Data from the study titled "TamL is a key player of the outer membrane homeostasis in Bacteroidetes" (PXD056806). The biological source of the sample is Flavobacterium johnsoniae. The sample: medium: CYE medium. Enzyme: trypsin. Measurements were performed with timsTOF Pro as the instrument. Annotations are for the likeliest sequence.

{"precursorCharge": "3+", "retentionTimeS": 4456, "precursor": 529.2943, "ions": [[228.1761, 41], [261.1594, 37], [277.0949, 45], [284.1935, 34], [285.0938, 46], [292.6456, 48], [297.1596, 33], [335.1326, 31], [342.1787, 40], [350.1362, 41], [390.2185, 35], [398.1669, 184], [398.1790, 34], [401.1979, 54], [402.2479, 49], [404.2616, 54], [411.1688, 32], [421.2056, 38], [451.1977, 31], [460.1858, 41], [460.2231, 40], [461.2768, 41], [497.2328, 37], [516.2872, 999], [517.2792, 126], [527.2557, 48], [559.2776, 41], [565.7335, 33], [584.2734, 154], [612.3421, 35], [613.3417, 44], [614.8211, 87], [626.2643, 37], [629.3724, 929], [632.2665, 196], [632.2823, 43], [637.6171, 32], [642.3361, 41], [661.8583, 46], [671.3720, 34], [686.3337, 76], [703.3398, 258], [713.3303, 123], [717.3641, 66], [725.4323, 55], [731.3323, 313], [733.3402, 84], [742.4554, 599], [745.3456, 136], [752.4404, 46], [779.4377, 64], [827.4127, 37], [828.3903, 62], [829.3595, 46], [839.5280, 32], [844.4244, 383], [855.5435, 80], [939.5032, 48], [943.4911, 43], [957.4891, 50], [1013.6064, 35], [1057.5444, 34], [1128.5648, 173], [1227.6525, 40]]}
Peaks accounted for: 402.2479 (y3), 516.2872 (y4), 629.3724 (y5), 742.4554 (y6), 855.5435 (y7), 497.2328 (b5), 584.2734 (b6), 731.3323 (b7), 844.4244 (b8), 957.4891 (b9), 612.3421 (y5-NH3), 725.4323 (y6-NH3), 713.3303 (b7-H2O), 939.5032 (b9-H2O), 703.3398 (a7), 261.1594 (internal FI), 342.1787 (internal LNN), 350.1362 (internal DSF), 398.1669 (internal PGQD), 461.2768 (internal SFII), 632.2665 (internal PGQDSF)
Likeliest peptide: VPGQDSFIILNNIR (99%)
Modifications: none
Calculated monoisotopic mass: 1584.8624 Da
Error: -0.8 ppm
Explained intensity: 68%
Backbone bonds with an ion: 7 of 13
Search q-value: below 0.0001
Residues the ladder does not order: V1-D5, N12-R14